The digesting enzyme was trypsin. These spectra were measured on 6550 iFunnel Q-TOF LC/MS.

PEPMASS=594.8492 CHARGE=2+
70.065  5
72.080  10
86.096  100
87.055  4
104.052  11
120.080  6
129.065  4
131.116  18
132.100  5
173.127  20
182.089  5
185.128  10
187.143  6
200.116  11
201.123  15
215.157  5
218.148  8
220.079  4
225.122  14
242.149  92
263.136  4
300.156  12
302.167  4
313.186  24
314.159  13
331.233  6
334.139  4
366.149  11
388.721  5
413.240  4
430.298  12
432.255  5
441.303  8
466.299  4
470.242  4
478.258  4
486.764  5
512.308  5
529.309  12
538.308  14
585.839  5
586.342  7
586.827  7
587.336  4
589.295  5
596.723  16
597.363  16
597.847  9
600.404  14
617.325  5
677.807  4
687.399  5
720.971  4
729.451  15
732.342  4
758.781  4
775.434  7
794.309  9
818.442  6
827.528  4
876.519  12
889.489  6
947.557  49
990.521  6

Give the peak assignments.
72.080 → Imm-V
86.096 → Imm-L/I
120.080 → Imm-F
185.128 → int(IA)
201.123 → y_2-NH3
218.148 → y_2
225.122 → b_2-NH3
242.149 → b_2
300.156 → int(EGI)
313.186 → b_3
331.233 → y_3
334.139 → int(FEG)
430.298 → y_4
529.309 → y_10-H2O++
538.308 → y_10++
585.839 → precursor-H2O++
586.342 → precursor-NH3++
589.295 → b_5
600.404 → y_6
729.451 → y_7
876.519 → y_8
947.557 → y_9

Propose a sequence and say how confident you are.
{"IQAFEGIVIAK": 0.99}

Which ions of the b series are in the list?
b2, b3 and b5.

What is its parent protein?
Large ribosomal subunit protein bL19 (rplS, G4T228), residues 40 to 50.

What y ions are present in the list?
y2, y3, y4, y6, y7, y8, y9 and y10.

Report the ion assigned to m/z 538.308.
That's y_10++ at m/z 538.308, in other words the last 10 residues (QAFEGIVIAK), charge 2+.